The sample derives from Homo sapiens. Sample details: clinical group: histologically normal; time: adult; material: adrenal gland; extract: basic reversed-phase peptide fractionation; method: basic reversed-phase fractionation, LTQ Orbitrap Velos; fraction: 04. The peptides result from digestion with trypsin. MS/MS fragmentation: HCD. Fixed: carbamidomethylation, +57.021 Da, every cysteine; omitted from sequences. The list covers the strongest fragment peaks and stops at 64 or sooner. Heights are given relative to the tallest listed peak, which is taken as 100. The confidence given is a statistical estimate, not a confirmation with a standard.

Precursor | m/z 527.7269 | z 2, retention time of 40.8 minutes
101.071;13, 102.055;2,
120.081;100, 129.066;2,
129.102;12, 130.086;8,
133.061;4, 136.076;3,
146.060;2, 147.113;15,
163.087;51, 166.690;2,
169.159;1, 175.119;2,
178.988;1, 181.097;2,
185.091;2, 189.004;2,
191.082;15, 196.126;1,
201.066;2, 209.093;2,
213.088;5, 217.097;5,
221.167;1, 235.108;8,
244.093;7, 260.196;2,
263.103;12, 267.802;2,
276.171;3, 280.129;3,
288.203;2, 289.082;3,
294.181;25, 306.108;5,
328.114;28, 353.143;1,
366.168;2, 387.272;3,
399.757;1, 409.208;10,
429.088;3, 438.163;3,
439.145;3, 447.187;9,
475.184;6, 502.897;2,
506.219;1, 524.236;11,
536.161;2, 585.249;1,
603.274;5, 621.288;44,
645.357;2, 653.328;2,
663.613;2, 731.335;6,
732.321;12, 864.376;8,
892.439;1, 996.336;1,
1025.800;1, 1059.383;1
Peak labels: 101.071 Q immonium; 120.081 F immonium; 129.102 y1-H2O; 130.086 y1-NH3; 147.113 y1; 163.087 a1; 185.091 internal PD-CO; 191.082 b1; 213.088 internal PD; 235.108 internal DF-CO; 244.093 internal DQ; 263.103 internal DF; 276.171 y2-H2O; 294.181 y2; 306.108 b2; 328.114 internal PDD; 366.168 y6-H2O++; 409.208 y3; 475.184 internal PDDF; 506.219 y4-H2O; 524.236 y4; 603.274 y5-H2O; 621.288 y5; 731.335 y6-H2O; 732.321 y6-NH3; 864.376 y7
Peptide: [Carbamyl]-FDQPDDFK - high
Formula: C47H63N11O17; Mass error: -1.0 ppm; Observed mass: 1053.439 Da; Stretches of unproven order: none